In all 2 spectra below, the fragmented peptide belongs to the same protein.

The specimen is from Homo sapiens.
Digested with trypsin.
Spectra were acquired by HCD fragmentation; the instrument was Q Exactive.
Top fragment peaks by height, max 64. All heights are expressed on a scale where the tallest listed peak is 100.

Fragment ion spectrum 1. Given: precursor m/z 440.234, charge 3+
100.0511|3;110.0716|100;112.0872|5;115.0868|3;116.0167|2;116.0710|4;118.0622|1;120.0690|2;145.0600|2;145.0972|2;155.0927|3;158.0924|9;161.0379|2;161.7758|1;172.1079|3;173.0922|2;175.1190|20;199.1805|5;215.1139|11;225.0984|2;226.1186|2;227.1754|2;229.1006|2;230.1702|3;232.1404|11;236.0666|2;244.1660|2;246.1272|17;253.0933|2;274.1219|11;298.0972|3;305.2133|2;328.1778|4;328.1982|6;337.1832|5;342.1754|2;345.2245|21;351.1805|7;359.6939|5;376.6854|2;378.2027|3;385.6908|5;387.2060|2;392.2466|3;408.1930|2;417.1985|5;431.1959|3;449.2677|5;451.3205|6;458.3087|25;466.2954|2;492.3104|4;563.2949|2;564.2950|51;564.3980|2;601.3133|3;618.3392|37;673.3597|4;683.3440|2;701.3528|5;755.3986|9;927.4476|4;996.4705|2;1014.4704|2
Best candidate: (+304.21)-SGDHC(+57.02)IIGR
Reliability: 99%
Peak assignments: imm. H 110.0716; imm. R-NH3 112.0872; y1-NH3+ 158.0924; y1+ 175.1190; internal-II-CO 199.1805; y2-NH3+ 215.1139; internal-DH-CO 225.0984; internal-II 227.1754; y2+ 232.1404; internal-C(+57.02)I-CO 246.1272; internal-DH 253.0933; internal-C(+57.02)I 274.1219; internal-HC(+57.02) 298.0972; cleaved tag 305.2133; y3-NH3+ 328.1982; b4-H2O++ 342.1754; y3+ 345.2245; b4++ 351.1805; y6++ 378.2027; internal-C(+57.02)II 387.2060; b1+ 392.2466; b5++ 431.1959; b2+ 449.2677; y4+ 458.3087; b3+ 564.2950; y5-NH3+ 601.3133; y5+ 618.3392; a4+ 673.3597; b4-H2O+ 683.3440; b4+ 701.3528; y6+ 755.3986; y8+ 927.4476

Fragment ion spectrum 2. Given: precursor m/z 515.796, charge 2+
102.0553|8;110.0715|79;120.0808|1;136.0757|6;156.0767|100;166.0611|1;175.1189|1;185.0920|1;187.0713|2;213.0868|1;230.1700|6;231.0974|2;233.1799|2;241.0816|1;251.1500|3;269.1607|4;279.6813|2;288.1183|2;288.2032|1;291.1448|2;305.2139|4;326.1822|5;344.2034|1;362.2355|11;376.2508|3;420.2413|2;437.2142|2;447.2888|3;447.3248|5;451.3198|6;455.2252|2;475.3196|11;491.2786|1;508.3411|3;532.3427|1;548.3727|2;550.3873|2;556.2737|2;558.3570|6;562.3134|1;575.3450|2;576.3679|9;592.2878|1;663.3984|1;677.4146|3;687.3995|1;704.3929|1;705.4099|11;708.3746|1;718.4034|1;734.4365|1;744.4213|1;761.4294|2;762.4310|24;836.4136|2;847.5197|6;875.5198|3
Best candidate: (+304.21)-GLTEGLH
Reliability: 99%
Peak assignments: imm. E 102.0553; imm. H 110.0715; y1+ 156.0767; internal-EG 187.0713; internal-TE-H2O 213.0868; internal-TE 231.0974; y2-H2O+ 251.1500; y2+ 269.1607; internal-TEG 288.1183; cleaved tag 305.2139; y3+ 326.1822; b1+ 362.2355; y4-H2O+ 437.2142; a2+ 447.3248; y4+ 455.2252; b2+ 475.3196; a3+ 548.3727; y5+ 556.2737; b3-H2O+ 558.3570; b3+ 576.3679; a4+ 677.4146; b4-H2O+ 687.3995; b4+ 705.4099; a5+ 734.4365; b5-H2O+ 744.4213; b5+ 762.4310; a6+ 847.5197; b6+ 875.5198

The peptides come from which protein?
Superoxide dismutase [Cu-Zn] (SOD1, P00441).

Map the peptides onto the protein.
GLTEGLH (38-44), SGDHCIIGR (108-116).

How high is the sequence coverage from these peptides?
They cover 16 of 154 residues (10%).